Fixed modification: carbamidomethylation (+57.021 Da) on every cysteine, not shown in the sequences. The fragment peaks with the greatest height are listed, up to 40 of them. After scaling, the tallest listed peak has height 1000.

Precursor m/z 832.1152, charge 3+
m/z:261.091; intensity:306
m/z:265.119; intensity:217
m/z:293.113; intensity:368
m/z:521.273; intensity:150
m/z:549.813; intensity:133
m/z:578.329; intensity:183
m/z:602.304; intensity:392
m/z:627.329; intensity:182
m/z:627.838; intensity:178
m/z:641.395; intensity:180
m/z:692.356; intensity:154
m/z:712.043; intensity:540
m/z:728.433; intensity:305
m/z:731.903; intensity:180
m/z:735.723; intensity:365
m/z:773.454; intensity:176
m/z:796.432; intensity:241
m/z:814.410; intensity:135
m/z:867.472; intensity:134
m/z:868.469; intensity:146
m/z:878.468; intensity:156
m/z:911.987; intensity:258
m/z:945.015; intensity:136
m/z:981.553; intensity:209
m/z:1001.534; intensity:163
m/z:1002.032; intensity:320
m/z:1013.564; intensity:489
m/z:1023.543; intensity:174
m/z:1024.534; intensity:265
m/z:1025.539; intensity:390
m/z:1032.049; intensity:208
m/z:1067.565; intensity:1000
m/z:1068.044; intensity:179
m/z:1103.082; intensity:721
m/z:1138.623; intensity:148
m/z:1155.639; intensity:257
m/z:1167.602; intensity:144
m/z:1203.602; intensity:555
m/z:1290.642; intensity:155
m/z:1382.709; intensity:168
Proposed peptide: VELAHGGTLFLDEVGDISPAVQVK
Chance of being right: 90%
Calculated mass: 2493.3115 Da; Error: +4.9 ppm; Bonds covered: 8 of 23; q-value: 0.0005; From protein: Sigma-54 dependent DNA-binding response regulator FrgC (frgC, Q1DD85); Observed mass: 2493.324 Da; Order not shown by the fragments: V1-L9, G15-I17, P19-K24
Annotation: 641.395 (y6), 728.433 (y7), 1013.564 (y10), 878.468 (b9), 1025.539 (b10), 1138.623 (b11), 627.329 (b12^2), 1382.709 (b13), 1068.044 (y21-H2O^2)

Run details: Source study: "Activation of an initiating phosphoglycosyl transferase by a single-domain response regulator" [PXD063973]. Species: Myxococcus xanthus DK 1622. Experimental condition: strain: DK1622 background; material: cells. Protein cleavage by trypsin. MS instrument: Orbitrap Exploris 480 | fragmentation: HCD.